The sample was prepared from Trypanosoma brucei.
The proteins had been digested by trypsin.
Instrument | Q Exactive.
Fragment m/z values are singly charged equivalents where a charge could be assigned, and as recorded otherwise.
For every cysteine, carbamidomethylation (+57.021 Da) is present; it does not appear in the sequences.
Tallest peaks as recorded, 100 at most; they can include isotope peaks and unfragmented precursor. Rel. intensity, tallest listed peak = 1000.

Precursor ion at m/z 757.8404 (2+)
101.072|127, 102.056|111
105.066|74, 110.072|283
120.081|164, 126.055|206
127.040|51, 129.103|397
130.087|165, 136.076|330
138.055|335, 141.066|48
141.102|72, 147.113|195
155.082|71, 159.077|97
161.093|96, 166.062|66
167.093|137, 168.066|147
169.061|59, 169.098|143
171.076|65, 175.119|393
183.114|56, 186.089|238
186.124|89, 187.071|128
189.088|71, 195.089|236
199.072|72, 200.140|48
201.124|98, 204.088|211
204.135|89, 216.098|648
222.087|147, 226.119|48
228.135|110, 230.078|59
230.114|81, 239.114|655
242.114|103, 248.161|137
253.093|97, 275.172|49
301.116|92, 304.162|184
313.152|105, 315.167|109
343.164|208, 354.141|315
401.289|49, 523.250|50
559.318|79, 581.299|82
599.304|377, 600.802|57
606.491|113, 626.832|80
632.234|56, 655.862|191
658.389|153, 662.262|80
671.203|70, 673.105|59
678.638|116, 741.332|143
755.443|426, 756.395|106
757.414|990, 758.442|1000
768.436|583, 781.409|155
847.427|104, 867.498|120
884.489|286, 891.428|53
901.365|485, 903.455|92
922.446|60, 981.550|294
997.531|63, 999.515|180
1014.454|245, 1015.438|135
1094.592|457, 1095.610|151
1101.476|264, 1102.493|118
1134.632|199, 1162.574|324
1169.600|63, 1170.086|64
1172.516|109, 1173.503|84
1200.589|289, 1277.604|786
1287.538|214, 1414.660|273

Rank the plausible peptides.
INDASLCCSGVYR
Confidence: secure

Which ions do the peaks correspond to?
175.12 y1; 581.30 y5; 741.33 y6; 901.37 y7; 1014.45 y8; 1101.48 y9; 1172.52 y10; 1287.54 y11; 228.14 b2; 343.16 b3; 200.14 a2; 315.17 a3; 136.08 imm Y

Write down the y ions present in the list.
y1, y5, y6, y7, y8, y9, y10 and y11.

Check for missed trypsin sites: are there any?
No.

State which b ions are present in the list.
b2 and b3.

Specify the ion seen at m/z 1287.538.
The ion y11 gives the peak at m/z 1287.538; it corresponds to the last 11 residues (DASLCCSGVYR), charge 1+.